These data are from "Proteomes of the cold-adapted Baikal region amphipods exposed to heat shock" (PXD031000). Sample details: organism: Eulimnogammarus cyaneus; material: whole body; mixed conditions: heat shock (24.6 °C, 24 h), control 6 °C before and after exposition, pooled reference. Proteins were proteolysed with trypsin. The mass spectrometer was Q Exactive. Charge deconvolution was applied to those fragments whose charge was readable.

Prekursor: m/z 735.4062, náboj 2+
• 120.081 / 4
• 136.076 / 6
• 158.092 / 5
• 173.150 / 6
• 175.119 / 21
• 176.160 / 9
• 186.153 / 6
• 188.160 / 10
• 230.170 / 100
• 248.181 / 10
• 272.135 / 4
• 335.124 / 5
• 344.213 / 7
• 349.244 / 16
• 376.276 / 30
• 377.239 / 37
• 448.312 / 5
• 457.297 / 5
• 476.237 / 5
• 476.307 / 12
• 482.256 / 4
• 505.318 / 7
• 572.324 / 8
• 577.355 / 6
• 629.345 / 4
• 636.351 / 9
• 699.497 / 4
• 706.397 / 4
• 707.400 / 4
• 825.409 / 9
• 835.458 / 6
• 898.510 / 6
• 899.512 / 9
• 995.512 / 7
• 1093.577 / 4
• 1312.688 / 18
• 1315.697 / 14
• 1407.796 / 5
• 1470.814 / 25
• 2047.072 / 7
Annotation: 120.081 [imm(F)] | 230.170 [whole tag] | 349.244 [a1+] | 376.276 [y1+] | 377.239 [b1+] | 448.312 [a2+] | 476.307 [b2+] | 505.318 [y2+] | 577.355 [b3+] | 706.397 [b4+] | 1093.577 [y7+]
Sequence: [TMT6plex]-FVTEQMEK[TMT6plex] (prob. 99%)
Modifications: a TMT 6/10/11-plex tag on the N-terminus and a TMT 6/10/11-plex tag on K8; Formula: C60[13C]8H110N12[15N]2O19S; Theoretical neutral mass: 1468.8001 Da; Cleavages seen: 6 of 7